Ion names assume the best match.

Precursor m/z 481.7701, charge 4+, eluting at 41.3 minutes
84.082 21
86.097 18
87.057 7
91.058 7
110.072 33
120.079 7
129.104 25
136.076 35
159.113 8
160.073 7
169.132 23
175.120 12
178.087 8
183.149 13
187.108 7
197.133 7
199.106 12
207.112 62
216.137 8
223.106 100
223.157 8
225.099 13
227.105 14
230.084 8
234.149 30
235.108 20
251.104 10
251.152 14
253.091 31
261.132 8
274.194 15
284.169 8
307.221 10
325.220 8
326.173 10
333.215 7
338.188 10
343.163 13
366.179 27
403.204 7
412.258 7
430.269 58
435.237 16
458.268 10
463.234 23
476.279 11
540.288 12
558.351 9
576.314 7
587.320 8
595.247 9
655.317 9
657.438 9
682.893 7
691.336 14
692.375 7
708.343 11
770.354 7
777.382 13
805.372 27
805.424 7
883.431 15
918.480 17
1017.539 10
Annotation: 234.149 [y_2] | 333.215 [y_3] | 430.269 [y_4] | 558.351 [y_5] | 657.438 [y_6] | 682.893 [y_12++] | 187.108 [b_2] | 463.234 [b_8++] | 129.104 [y_1-H2O] | 216.137 [y_2-H2O] | 412.258 [y_4-H2O] | 159.113 [a_2] | 325.220 [internal VKP] | 326.173 [internal PID] | 343.163 [internal IDN] | 366.179 [internal IDH] | 576.314 [internal PIDHI] | 691.336 [internal PIDHID] | 84.082 [immonium K-NH3] | 86.097 [immonium L/I] | 87.057 [immonium N] | 110.072 [immonium H] | 136.076 [immonium Y]
Peptide candidates:
  VSYPIDHIDNIVKPVSK [99%]
Modifications: none; Precursor mass error: +2.5 ppm; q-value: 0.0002; Residues whose order the peaks leave open: V1-S2, Y3-I5, D6-I8, D9-I11, S16-K17

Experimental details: Enzyme used for proteolysis: trypsin.